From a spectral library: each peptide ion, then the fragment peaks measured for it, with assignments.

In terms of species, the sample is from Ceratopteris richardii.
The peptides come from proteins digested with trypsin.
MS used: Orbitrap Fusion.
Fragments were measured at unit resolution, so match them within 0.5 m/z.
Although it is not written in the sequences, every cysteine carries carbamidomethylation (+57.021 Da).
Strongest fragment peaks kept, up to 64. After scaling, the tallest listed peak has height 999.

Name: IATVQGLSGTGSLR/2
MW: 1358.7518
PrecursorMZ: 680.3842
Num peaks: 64
268.1 61 b3-H2O
339.1 60 y7++
367.2 98 b4-H2O
385.1 44 b4
432.2 68 y4
433.1 40
485.0 42
488.6 46
495.2 76 b5-H2O
513.2 133 b5
530.8 45
533.2 73 y5
535.1 49
537.5 83
538.2 50
570.4 66
579.4 94 y12-H2O++
585.2 46
588.3 217 y12++
590.2 360 y6
591.1 137 y6 13C
600.9 55
633.2 51
636.5 39
639.1 91
642.7 47
643.9 56
645.0 111
649.3 74
653.7 48
659.2 67 y7-H2O
660.2 61
661.1 83
662.1 224
663.1 500
664.1 62
665.2 126
666.1 68
666.8 59
667.8 44
669.4 86
670.4 71
671.3 999 precursor-H2O++
672.2 390
673.5 43
698.5 43
734.1 43
752.3 72 b8-H2O
769.3 40
770.3 66 b8
774.8 95
790.3 112 y8
793.1 39
829.4 44 y9-H2O
847.2 615 y9
848.3 274 y9 13C
849.4 42
928.3 39 b10
975.3 451 y10
976.2 256 y10 13C
977.3 82
1074.4 67 y11
1075.4 50 y11 13C
1175.3 66
How sure: almost certain, 99%